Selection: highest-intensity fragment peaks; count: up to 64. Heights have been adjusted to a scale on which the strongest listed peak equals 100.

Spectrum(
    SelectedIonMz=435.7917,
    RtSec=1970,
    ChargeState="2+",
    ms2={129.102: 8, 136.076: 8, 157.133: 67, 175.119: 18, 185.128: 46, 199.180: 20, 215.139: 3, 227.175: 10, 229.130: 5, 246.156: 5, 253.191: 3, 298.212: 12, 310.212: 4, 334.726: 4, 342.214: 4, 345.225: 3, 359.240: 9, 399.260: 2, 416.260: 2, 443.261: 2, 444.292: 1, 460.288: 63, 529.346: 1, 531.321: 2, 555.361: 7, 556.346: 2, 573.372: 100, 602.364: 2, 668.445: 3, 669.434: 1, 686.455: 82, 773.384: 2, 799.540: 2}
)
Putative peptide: ALILTLAR
Chance of being right: 99%
Alternatives: none in contention
Elemental formula: C40H75N11O10
Theoretical neutral mass: 869.5698 Da
Intensity explained: 93%
Bonds covered: 7 of 7
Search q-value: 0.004
Order not shown by the fragments: none
Peak identities:
| m/z | ion |
|---|---|
| 175.12 | y1 +R |
| 246.16 | y2 +A |
| 359.24 | y3 +L |
| 460.29 | y4 +T |
| 573.37 | y5 +L |
| 686.46 | y6 +I |
| 799.54 | y7 +L |
| 185.13 | b2 +AL |
| 298.21 | b3 +I |
| 229.13 | y2-NH3 |
| 342.21 | y3-NH3 |
| 443.26 | y4-NH3 |
| 555.36 | y5-H2O |
| 556.35 | y5-NH3 |
| 668.45 | y6-H2O |
| 669.43 | y6-NH3 |
| 334.73 | y6-H2O++ |
| 157.13 | a2 |
| 199.18 | internal LI-CO |
| 215.14 | internal LT |
| 227.18 | internal LI |
| 399.26 | internal LTLA |

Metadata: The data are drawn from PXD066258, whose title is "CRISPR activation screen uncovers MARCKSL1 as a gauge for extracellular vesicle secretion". The biological source of the sample is Homo sapiens. The digest was prepared with trypsin. Frag. method: HCD.